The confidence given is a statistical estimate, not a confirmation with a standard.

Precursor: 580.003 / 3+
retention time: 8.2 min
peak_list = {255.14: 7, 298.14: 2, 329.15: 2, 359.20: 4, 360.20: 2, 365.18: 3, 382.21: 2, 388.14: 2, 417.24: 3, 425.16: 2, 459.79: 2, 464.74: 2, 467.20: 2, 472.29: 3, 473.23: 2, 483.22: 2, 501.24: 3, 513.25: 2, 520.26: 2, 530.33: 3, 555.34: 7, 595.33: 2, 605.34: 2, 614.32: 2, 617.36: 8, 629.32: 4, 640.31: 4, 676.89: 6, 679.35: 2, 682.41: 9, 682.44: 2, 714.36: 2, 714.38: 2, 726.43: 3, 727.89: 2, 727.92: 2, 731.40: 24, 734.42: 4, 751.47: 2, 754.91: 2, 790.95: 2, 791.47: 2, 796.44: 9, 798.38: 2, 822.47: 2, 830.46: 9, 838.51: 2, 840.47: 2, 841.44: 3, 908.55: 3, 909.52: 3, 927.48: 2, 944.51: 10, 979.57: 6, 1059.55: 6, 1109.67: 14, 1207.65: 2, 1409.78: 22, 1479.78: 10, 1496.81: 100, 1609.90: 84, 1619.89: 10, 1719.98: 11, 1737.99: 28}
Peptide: KLSGQDIASRPLLSPR
Conf.: high
Modifications: none; Calculated mass: 1736.9897 Da; Explained intensity: 64%; Bonds covered: 8 of 15; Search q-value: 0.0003; Order taken from the database: Q5-D6, I7-R10, P11-L12, S14-R16
Labelled peaks:
255.14  y2-NH3
359.20  y3
472.29  y4
555.34  y10 2+
629.32  b6
676.89  y12 2+
682.44  y6
796.44  y15-H2O 2+
908.55  y8-NH3
979.57  y9-NH3
1109.67  y10
1409.78  y13
1479.78  y14-NH3
1496.81  y14
1609.90  y15
1737.99  prec

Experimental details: The digestion used trypsin.